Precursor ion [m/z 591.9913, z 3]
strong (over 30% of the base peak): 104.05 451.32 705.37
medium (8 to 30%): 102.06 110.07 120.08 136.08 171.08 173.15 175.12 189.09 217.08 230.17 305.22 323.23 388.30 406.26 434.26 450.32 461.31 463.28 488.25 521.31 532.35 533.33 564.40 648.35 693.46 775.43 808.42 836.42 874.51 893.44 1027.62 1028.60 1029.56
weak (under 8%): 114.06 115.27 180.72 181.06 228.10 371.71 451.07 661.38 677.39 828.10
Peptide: [+304.2071]-EVDGMGTSEIK[+304.2071] (firm)
Modifications: a TMTpro tag on the N-terminus and a TMTpro tag on K11
Chemical formula: C63[13C]14H130N14[15N]4O26S
Theoretical neutral mass: 1772.9475 Da
Matched intensity: 55%
Backbone bonds with an ion: 9 of 10
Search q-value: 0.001
From protein: Ryanodine receptor 2 (Ryr2, E9Q401)
Location: 345-355
Measured neutral mass: 1772.952 Da
Peak assignments: 102.06 is imm E | 104.05 is imm M | 171.08 is TS-18 internal | 189.09 is TS internal | 217.08 is SE internal | 305.22 is intact tag | 406.26 is a1 | 434.26 is b1 | 451.32 is y1 | 533.33 is b2 | 564.40 is y2 | 648.35 is b3 | 693.46 is y3 | 705.37 is b4 | 836.42 is b5 | 893.44 is b6

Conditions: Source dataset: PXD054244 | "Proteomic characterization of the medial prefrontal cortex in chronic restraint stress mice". The analysed material came from Mus musculus. Experimental condition: material: medial prefrontal cortex. Protease for the digest: trypsin. Source instrument: Orbitrap Fusion Lumos.